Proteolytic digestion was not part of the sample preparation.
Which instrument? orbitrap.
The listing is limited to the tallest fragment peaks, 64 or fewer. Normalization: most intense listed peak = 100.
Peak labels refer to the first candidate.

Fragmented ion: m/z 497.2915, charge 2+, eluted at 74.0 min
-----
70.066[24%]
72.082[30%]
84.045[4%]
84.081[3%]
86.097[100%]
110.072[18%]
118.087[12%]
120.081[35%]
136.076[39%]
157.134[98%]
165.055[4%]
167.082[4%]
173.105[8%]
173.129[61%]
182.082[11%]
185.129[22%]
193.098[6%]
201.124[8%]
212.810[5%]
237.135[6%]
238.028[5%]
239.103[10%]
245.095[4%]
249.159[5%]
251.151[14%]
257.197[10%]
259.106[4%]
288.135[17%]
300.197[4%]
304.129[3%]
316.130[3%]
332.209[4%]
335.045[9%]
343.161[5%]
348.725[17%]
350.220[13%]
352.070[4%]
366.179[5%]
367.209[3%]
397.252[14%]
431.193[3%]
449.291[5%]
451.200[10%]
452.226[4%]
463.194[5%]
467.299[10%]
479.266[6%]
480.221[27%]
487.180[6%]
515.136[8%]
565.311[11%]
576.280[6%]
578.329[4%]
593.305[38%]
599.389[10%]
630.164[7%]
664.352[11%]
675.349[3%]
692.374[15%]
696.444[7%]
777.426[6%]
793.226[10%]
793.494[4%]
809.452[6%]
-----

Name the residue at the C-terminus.
Valine (V)

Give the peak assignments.
| m/z | ion |
|---|---|
| 72.082 | V immonium |
| 84.045 | E-H2O immonium |
| 86.097 | L/I immonium |
| 110.072 | H immonium |
| 118.087 | y(1) |
| 157.134 | a(2) |
| 185.129 | b(2) |
| 343.161 | internal-NEV |
| 350.220 | internal-VHL |
| 366.179 | internal-EVH |
| 449.291 | y(4)-H2O |
| 467.299 | y(4) |
| 479.266 | internal-EVHL |
| 480.221 | internal-NEVH |
| 777.426 | b(7) |
| 809.452 | y(7) |

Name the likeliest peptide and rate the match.
1. ALNEVHLVV: 99%

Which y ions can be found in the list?
y1, y4 and y7.

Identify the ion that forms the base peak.
That's L/I immonium at m/z 86.097, in other words the immonium ion of leucine or isoleucine.